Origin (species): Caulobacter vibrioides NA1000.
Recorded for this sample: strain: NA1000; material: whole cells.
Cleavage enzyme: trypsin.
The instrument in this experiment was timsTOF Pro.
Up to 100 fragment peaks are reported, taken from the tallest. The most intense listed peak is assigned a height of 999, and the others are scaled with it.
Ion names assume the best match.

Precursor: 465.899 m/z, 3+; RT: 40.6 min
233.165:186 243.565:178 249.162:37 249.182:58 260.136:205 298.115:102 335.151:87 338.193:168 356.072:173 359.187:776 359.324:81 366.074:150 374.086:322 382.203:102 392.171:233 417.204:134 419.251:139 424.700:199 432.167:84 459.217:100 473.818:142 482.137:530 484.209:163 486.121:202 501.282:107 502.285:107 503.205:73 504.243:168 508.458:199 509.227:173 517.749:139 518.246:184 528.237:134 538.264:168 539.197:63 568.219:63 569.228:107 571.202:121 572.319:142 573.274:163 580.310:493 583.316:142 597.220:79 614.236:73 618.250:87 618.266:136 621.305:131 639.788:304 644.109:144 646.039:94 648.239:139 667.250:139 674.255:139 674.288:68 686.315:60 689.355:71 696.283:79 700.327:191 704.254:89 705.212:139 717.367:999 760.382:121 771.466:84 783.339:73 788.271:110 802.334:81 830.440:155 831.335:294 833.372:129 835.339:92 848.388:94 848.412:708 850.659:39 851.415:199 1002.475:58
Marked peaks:
y4: 580.310
y5: 717.367
y5(2+): 359.187
y6: 848.412
y7(2+): 517.749
y7-17(2+): 509.227
a2: 233.165
internal-MHY: 432.167
internal-WMHY: 618.250
Top candidate: FLTWMHYLER [90%]
PTMs: none
Molecular formula: C67H94N16O15S
Explained intensity: 29%
Bonds covered: 4 of 9
Species: Caulobacter vibrioides
Stretches of unproven order: F1-T3, Y7-R10